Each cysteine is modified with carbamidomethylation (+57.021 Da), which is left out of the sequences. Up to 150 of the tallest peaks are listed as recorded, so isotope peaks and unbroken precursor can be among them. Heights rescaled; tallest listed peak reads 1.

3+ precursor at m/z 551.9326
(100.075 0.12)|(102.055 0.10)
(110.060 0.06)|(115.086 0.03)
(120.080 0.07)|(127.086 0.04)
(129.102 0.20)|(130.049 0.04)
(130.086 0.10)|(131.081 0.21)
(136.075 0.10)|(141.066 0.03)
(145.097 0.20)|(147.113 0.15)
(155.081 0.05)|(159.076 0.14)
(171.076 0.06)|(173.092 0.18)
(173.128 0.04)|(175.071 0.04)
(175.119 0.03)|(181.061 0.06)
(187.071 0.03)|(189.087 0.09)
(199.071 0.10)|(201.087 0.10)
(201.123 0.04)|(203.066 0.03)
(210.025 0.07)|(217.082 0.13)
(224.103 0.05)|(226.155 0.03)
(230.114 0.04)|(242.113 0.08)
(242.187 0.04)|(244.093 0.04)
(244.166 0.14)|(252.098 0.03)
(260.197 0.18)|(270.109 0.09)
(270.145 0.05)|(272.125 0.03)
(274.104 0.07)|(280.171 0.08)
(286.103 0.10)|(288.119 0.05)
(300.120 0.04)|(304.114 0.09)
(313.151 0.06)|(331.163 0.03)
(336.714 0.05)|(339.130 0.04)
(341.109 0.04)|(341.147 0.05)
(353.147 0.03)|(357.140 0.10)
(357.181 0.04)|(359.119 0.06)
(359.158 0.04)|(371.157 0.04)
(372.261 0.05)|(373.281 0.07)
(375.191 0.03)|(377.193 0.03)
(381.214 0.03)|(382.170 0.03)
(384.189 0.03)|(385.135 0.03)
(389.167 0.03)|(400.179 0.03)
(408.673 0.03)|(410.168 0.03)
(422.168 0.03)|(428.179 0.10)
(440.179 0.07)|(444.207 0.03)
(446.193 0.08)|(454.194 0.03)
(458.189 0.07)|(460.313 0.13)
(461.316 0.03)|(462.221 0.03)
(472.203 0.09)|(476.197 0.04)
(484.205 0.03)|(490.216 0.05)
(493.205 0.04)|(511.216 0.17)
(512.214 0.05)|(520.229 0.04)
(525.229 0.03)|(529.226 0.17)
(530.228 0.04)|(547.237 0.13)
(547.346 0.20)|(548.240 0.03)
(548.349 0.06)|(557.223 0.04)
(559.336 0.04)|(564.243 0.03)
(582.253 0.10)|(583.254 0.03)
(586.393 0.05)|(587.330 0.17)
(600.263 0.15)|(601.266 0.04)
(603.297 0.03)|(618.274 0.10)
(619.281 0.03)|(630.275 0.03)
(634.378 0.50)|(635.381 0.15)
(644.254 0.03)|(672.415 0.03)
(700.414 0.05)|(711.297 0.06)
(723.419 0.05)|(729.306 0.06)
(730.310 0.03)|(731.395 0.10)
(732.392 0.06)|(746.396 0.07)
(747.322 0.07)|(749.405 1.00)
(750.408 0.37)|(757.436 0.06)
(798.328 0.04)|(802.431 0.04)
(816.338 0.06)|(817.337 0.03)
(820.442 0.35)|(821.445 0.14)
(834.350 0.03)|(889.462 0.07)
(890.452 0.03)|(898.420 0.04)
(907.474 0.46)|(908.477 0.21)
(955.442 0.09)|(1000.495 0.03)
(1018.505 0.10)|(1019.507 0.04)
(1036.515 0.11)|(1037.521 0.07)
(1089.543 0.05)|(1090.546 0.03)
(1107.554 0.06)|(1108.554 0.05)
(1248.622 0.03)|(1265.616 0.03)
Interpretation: ATSESAAESADSSSLLK
Assignment confidence: near certain, 99%
PTMs: none
Theoretical neutral mass: 1652.7741 Da
Matched intensity: 69%
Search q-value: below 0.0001
Neutral mass: 1652.776 Da
Marked peaks:
ion	m/z
Imm-E	102.06
y1-H2O	129.10
y1-NH3	130.09
internal SA-CO	131.08
internal SA-H2O	141.07
a2	145.10
y1	147.11
b2-H2O	155.08
internal SA	159.08
internal TS-H2O	171.08
b2	173.09
internal SL-CO	173.13
internal SS	175.07
internal AD	187.07
internal TS	189.09
internal SE-H2O	199.07
internal AE	201.09
internal SL	201.12
internal DS	203.07
internal SE	217.08
internal SAA	230.11
b3-H2O	242.11
y2-H2O	242.19
y2	260.20
internal ESA-H2O	270.11
internal AAE	272.13
internal SAD	274.10
internal SES-H2O	286.10
internal ESA	288.12
internal SES	304.11
internal ESAA	359.16
b4-H2O	371.16
y3	373.28
b4	389.17
b5-H2O	458.19
y4	460.31
y4 13C	461.32
b5	476.20
b6-H2O	529.23
b6-H2O 13C	530.23
b6	547.24
y5	547.35
b6 13C	548.24
y5 13C	548.35
b7-H2O	600.26
b7-H2O 13C	601.27
b7	618.27
b7 13C	619.28
y6	634.38
y6 13C	635.38
b8-H2O	729.31
b8-H2O 13C	730.31
y7-H2O	731.40
y7-H2O 13C	732.39
b8	747.32
y7	749.41
y7 13C	750.41
y8-H2O	802.43
b9-H2O	816.34
b9-H2O 13C	817.34
y8	820.44
y8 13C	821.45
b9	834.35
y9-H2O	889.46
y9-NH3	890.45
y9	907.47
y9 13C	908.48
y10-H2O	1018.51
y10-H2O 13C	1019.51
y10	1036.52
y10 13C	1037.52
y11-H2O	1089.54
y11-H2O 13C	1090.55
y11	1107.55
y11 13C	1108.55
y13	1265.62

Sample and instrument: This one is from Lathyrus oleraceus. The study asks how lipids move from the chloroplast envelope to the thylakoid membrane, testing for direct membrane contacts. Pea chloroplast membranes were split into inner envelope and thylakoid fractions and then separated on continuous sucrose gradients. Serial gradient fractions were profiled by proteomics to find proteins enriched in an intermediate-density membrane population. Recorded for this sample: material: chloroplast membrane fraction; extract: sucrose gradient membrane fraction, in-gel tryptic digest. The peptides result from digestion with trypsin. The instrument in this experiment was Orbitrap Eclipse.